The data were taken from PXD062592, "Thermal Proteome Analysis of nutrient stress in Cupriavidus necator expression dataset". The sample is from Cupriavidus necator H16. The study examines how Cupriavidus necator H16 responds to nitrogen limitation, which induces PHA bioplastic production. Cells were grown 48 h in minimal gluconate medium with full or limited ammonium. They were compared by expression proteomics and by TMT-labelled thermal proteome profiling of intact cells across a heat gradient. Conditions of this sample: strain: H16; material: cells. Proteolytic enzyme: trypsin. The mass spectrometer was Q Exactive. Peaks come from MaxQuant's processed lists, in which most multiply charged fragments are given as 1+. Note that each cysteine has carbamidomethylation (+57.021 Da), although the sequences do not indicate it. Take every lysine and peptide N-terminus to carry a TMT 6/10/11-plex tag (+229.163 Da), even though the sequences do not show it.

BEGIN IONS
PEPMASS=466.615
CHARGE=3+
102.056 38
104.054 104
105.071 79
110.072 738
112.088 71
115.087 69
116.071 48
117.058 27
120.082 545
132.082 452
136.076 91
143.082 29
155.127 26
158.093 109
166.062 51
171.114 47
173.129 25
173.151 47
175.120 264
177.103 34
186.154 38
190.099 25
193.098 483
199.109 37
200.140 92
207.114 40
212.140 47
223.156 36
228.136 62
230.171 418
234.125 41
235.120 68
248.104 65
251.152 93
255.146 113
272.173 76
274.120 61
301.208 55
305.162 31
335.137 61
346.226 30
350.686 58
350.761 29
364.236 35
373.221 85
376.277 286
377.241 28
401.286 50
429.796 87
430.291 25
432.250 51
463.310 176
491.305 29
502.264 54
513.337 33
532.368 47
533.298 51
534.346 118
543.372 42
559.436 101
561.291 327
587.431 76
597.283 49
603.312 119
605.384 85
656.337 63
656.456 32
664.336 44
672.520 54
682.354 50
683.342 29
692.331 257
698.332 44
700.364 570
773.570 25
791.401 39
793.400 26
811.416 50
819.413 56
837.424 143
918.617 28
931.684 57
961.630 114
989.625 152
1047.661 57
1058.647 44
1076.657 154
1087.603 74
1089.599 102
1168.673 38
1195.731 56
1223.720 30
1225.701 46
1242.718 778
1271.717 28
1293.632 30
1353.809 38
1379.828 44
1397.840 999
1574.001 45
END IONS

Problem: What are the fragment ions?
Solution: 175.120 -> y1, 597.283 -> y5, 698.332 -> y6, 811.416 -> y7, 587.431 -> b1, 350.761 -> b2^2+, 401.286 -> b3^2+, 429.796 -> b4^2+, 989.625 -> b5, 1076.657 -> b6, 1223.720 -> b7, 158.093 -> y1-NH3, 305.162 -> y2-NH3, 793.400 -> y7-H2O, 1058.647 -> b6-H2O, 559.436 -> a1, 672.520 -> a2, 773.570 -> a3, 961.630 -> a5, 1195.731 -> a7, 1397.840 -> parent, 104.054 -> M immonium, 112.088 -> R-NH3 immonium, 120.082 -> F immonium, 230.171 -> whole tag

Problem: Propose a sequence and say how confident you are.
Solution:
  KLTGMSFR: 0.99